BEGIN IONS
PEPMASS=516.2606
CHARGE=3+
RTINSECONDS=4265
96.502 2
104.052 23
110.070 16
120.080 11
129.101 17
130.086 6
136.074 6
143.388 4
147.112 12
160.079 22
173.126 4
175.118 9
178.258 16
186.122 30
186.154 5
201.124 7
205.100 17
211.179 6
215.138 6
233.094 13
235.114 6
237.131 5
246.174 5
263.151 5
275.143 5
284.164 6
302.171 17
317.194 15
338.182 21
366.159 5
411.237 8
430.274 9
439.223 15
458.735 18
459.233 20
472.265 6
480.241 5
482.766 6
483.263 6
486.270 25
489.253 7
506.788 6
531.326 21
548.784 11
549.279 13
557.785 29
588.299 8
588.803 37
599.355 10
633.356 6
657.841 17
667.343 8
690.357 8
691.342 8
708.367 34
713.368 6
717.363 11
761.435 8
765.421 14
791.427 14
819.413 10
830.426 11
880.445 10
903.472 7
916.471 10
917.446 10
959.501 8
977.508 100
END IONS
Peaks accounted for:
- y1+ +R, 175.118
- y3+ +AA, 317.194
- y4+ +L, 430.274
- y5+ +T, 531.326
- y7+ +YA, 765.421
- y8+ +D, 880.445
- y9+ +P, 977.508
- y9++, 489.253
- y10++ +H, 557.785
- y12++ +TV, 657.841
- y13++ +T, 708.367
- b2+ +MT, 233.094
- y9-H2O+, 959.501
- y9-H2O++, 480.241
- y10-H2O++, 548.784
- y10-NH3++, 549.279
- a2+, 205.100
- internal-TV-CO, 173.126
- internal-TV, 201.124
- internal-TL, 215.138
- internal-TTV, 302.171
- internal-TVH, 338.182
- imm. M, 104.052
- imm. H, 110.070
- imm. Y, 136.074
Rank 1: MTTVHPDYATLAAR 0.99
Mods: none; Chemical formula: C67H107N19O21S; Precursor error: -0.6 ppm; Bond coverage: 10 of 13; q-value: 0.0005; Specificity: one end was not made by the enzyme

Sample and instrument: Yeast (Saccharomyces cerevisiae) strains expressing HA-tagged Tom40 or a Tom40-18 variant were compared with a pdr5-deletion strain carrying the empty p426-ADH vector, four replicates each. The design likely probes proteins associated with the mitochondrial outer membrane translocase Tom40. Conditions of this sample: organism: Saccharomyces cerevisiae. Digestion protease: trypsin. The fragmentation method was HCD.